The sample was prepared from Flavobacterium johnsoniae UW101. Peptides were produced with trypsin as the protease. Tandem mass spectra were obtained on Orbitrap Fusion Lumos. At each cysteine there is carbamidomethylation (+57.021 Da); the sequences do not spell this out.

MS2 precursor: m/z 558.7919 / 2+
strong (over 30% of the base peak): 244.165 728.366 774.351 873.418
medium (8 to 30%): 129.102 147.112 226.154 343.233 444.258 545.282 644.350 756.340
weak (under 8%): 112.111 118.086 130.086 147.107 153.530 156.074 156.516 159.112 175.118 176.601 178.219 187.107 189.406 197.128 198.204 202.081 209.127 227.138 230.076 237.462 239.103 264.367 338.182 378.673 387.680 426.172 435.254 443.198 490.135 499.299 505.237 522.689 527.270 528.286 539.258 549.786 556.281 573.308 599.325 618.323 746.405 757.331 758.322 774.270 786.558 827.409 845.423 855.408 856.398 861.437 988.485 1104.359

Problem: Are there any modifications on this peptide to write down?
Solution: Yes, it has dioxidation on W6.

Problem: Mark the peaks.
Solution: 129.102 [y1-H2O], 130.086 [y1-NH3], 147.112 [y1], 197.128 [internal VP], 202.081 [a2], 226.154 [y2-H2O], 227.138 [y2-NH3], 230.076 [b2], 244.165 [y2], 343.233 [y3], 378.673 [b6-H2O++], 387.680 [b6++], 426.172 [b4-NH3], 443.198 [b4], 444.258 [y7++], 528.286 [a5], 539.258 [b5-NH3], 545.282 [internal GRIW(diox)], 549.786 [parent-H2O++], 556.281 [b5], 756.340 [b6-H2O], 757.331 [b6-NH3], 774.351 [b6], 845.423 [a7], 855.408 [b7-H2O], 856.398 [b7-NH3], 873.418 [b7]

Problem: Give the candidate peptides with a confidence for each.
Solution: NDGRIW(diox)VPK (confidence 0.90)

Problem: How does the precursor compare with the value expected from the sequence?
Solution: The m/z calculates to 558.7935, so the error is -2.8 ppm.

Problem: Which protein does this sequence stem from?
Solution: succinate dehydrogenase (Fjoh_0676, A5FM52), residues 289 to 297; number of other genes with the same peptide: 1.

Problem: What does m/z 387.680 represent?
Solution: Peak at m/z 387.680, assigned b6++: the first 6 residues (NDGRIW), charge 2+.

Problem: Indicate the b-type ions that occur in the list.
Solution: b2, b4, b5, b6 and b7.